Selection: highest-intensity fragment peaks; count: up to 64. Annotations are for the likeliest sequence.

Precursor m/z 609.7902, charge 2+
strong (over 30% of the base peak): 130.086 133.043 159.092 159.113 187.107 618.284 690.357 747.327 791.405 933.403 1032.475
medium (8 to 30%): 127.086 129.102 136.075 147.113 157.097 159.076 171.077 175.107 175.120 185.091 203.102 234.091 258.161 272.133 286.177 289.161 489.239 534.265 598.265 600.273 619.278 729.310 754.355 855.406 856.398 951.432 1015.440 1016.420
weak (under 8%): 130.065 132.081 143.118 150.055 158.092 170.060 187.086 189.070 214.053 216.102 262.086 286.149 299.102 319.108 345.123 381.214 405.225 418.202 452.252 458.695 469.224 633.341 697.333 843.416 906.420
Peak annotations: 175.120 (y1 +R), 289.161 (y2 +N), 418.202 (y3 +E), 489.239 (y4 +A), 618.284 (y5 +E), 747.327 (y6 +E), 933.403 (y7 +W), 1032.475 (y8 +V), 187.107 (b2 +SV), 286.177 (b3 +V), 158.092 (y1-NH3), 272.133 (y2-NH3), 600.273 (y5-H2O), 729.310 (y6-H2O), 458.695 (y7-NH3++), 1015.440 (y8-NH3), 159.113 (a2), 159.092 (imm(W))
Putative IDs:
* SVVWEEAENR	99%
Modifications: none
Chemical formula: C52H79N15O19
Precursor mass error: -1.5 ppm
Cleavages seen: 8 of 9
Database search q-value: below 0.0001
Protein's organism: Cupriavidus metallidurans
Measured neutral mass: 1217.566 Da
Residues the ladder does not order: S1-V2
Another precursor seems to contribute: TTC(+57.02)TGVEM(+15.99)FR, charge 2, m/z 609.27; its peaks: 203.102 (b2), 469.224 (y3), 598.265 (y4), 697.333 (y5), 754.355 (y6), 855.406 (y7)

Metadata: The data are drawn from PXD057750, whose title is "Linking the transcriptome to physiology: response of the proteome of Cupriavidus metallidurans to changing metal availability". Organism(s): Cupriavidus metallidurans CH34. Experimental condition: medium: Tris-buffered mineral salt medium with sodium gluconate. The protease here was trypsin. Spectra from Orbitrap Exploris 480, fragmentation method HCD.